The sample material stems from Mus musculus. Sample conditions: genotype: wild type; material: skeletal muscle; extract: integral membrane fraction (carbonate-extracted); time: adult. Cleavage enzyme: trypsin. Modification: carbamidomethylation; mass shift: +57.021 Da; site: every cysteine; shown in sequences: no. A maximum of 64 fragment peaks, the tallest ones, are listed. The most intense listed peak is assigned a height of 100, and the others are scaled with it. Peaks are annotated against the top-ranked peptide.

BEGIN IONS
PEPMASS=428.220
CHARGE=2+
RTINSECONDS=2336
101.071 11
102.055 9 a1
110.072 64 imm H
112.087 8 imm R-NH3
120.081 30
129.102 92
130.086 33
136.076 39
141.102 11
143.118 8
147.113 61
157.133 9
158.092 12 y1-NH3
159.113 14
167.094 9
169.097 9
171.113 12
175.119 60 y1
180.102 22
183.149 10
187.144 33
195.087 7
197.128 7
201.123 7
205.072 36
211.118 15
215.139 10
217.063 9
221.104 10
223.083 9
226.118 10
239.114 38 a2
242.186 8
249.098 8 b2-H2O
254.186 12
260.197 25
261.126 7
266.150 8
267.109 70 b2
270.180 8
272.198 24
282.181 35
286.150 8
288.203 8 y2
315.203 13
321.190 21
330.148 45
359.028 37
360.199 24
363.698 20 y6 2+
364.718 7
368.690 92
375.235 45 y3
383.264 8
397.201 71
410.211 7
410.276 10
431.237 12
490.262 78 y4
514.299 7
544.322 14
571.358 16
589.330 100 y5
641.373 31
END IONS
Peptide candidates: {"(fo)-THVDSLR": "80%", "T(fo)HVDSLR": "5%"}
The doubt is over which residue is modified.
Protein: Apolipoprotein A-I (Apoa1, Q00623) | Location: 177-183 | Neutral mass: 854.425 Da